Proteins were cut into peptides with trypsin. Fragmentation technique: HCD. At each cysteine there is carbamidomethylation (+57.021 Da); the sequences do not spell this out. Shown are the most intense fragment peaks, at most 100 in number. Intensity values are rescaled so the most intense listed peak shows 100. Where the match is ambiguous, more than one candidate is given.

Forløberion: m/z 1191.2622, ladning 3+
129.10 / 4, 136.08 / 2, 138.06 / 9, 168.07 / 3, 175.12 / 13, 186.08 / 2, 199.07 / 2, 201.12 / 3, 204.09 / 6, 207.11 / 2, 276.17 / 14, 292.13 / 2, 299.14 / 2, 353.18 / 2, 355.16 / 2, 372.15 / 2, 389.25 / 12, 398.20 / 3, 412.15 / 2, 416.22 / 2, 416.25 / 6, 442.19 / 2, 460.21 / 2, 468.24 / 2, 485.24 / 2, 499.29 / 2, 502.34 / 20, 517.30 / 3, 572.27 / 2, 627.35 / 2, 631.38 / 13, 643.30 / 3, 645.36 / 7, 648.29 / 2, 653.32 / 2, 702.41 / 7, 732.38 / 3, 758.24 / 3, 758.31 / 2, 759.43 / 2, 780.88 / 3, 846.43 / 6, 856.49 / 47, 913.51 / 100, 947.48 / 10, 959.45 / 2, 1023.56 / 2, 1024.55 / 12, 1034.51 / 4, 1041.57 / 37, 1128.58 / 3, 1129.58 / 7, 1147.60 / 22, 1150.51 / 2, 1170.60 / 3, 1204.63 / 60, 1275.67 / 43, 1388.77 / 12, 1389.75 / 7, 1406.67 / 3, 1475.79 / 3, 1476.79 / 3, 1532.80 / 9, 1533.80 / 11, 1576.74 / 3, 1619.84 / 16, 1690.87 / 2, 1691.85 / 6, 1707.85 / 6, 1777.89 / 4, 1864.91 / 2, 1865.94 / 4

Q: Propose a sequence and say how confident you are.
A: KSSLTQSNTSLGSDSTLSSASGSLAYQGPGAELLTR
ID confidence: 0.99
Competing matches: none in contention

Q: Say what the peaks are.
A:
913.51: y9
1204.63: b12
856.49: y8
1275.67: y12
1041.57: y10
1147.60: b11
502.34: y4
1619.84: y16
276.17: y2
631.38: y5
175.12: y1
1024.55: y10-NH3
389.25: y3
1388.77: y13
1533.80: y15 isotope
947.48: b9
1532.80: y15
645.36: b6
1129.58: b11-H2O
702.41: y6
1707.85: b17
846.43: b8
416.25: b4
1034.51: b10
1777.89: y18
517.30: b5
1476.79: y14 isotope
1406.67: b14
1475.79: y14
1576.74: b16-H2O
201.12: internal-SL
732.38: b7
136.08: immonium Y
1690.87: y17
759.43: y7
499.29: b5-H2O
468.24: internal-PGAEL
1023.56: y10-H2O
416.22: internal-NTSL
355.16: internal-PGAE
627.35: b6-H2O
292.13: internal-YQ

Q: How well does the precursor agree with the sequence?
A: Calculation gives m/z 1191.2623, hence an error of 0.0 ppm.

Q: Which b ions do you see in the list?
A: b4, b5, b6, b7, b8, b9, b10, b11, b12, b14 and b17.